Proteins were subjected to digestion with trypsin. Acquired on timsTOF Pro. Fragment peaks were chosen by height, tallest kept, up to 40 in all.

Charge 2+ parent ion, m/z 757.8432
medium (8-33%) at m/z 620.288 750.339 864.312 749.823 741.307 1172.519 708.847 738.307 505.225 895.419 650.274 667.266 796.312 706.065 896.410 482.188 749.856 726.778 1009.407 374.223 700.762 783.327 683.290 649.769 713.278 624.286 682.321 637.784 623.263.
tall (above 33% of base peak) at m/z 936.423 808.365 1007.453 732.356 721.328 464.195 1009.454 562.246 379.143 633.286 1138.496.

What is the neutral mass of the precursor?
Mass (neutral) 1513.672 Da, computed as (m/z − 1.00728) × 2.

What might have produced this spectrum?
AAEAYNYVAGGEDGK
ID confidence: very high
Not ruled out: none

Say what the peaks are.
936.42	b(9)-NH3
732.36	y(8)
1009.45	y(10)
562.25	y(6)
633.29	y(7)
1172.52	y(11)
505.23	y(5)
895.42	y(9)
783.33	b(7)

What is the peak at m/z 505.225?
m/z 505.225 is y(5): the last 5 residues (GEDGK), charge 1+.

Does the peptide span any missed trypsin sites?
Zero missed sites.